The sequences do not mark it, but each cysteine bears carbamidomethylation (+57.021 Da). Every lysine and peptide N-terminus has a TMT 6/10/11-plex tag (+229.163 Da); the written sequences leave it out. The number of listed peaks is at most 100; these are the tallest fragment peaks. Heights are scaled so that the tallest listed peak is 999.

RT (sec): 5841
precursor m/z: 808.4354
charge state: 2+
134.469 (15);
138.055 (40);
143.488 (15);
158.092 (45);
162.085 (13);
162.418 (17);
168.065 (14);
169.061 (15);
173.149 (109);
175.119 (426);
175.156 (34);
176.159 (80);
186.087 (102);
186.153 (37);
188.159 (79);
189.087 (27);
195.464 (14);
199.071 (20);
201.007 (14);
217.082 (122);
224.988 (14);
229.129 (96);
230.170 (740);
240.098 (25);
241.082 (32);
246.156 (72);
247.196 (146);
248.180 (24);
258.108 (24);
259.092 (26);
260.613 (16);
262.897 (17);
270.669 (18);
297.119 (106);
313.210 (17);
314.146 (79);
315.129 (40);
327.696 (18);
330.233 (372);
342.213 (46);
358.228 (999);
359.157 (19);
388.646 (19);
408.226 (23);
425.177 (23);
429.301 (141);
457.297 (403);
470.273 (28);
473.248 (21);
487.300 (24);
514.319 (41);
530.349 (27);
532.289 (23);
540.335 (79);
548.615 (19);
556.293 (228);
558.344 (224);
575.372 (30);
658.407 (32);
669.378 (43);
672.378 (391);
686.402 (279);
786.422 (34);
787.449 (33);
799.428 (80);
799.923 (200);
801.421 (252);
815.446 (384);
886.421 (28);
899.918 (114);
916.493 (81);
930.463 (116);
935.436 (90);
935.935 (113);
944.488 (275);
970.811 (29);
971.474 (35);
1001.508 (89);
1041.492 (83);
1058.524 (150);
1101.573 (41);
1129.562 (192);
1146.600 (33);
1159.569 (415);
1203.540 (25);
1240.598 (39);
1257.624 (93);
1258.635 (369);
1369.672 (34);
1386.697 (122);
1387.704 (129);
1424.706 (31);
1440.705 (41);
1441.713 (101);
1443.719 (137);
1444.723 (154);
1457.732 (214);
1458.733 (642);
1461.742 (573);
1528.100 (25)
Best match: QVTQEEGQQLAR 0.99
Modified residues: only the fixed ones; Theoretical neutral mass: 1614.8528 Da; Matched intensity: 66%; Taxon: Homo sapiens; Neutral mass: 1614.856 Da; Order not fixed by the main ion series: none
Labelled peaks:
y1-17: 158.09
y1: 175.12
GQ internal: 186.09
y2-17: 229.13
tag ion: 230.17
QE-18 internal: 240.10
EE-18 internal: 241.08
y2: 246.16
QE internal: 258.11
EE internal: 259.09
EGQ-18 internal: 297.12
GQQ internal: 314.15
EGQ internal: 315.13
a1: 330.23
y3-17: 342.21
b1: 358.23
TQE internal: 359.16
a2: 429.30
b2: 457.30
y4-17: 470.27
y4: 487.30
a3: 530.35
b3-18: 540.34
b3: 558.34
a4: 658.41
b4-17: 669.38
y6: 672.38
b4: 686.40
a5: 787.45
precursor-18^2: 799.43
precursor-17^2: 799.92
y7: 801.42
b5: 815.45
a6: 916.49
y8: 930.46
b6: 944.49
b7: 1001.51
y9-17: 1041.49
y9: 1058.52
a8: 1101.57
b8: 1129.56
y10: 1159.57
b9-17: 1240.60
b9: 1257.62
y11: 1258.64

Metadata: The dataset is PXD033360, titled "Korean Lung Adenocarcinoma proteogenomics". The specimen is from Homo sapiens. Experimental condition: material: lung tissue; clinical group: never-smoker lung adenocarcinoma without EGFR or ALK alteration; extract: tryptic peptides, high-pH reversed-phase fraction, global proteome; fraction: 13. Enzyme: trypsin. Which instrument and fragmentation? Q Exactive and HCD.